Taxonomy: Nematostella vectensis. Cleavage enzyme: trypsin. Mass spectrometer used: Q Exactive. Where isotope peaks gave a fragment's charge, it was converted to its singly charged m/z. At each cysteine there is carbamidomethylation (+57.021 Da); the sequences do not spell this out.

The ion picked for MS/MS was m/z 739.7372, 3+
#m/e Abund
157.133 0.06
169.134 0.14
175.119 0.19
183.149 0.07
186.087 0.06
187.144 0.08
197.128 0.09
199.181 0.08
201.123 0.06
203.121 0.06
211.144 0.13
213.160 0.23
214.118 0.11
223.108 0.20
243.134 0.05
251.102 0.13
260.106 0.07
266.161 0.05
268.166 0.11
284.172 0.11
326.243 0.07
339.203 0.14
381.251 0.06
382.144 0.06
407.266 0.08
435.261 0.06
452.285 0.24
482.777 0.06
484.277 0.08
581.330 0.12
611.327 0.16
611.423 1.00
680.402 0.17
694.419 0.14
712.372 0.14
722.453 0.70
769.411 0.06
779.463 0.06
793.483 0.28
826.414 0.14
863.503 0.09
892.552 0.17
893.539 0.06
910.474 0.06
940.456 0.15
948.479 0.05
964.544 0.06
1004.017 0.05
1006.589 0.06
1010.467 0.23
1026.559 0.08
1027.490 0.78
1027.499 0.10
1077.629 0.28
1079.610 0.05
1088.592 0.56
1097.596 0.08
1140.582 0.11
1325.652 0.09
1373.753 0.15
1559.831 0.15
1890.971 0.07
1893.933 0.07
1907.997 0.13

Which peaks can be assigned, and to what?
a2 (183.149), b2 (211.144), y2-18 (266.161), internal PVA (268.166), y2 (284.172), internal PVAA (339.203), b4 (381.251), b5 (452.285), internal PVAAIE (581.330), y6 (611.327), b7 (694.419), y7 (712.372), b8 (793.483), y8 (826.414), b9 (892.552), y18-17^2 (910.474), y9 (940.456), b10 (1006.589), y10-17 (1010.467), y10 (1027.490), b11 (1077.629), y11 (1140.582), y13 (1325.652), y19-17 (1890.971), y19 (1907.997)

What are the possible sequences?
IPVAAIEVVNAISNNTGGNVHK
Match probability: 0.99

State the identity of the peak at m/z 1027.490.
Peak m/z 1027.490 -> y10: the last 10 residues (SNNTGGNVHK), charge 1+.

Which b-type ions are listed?
b2, b4, b5, b7, b8, b9, b10 and b11.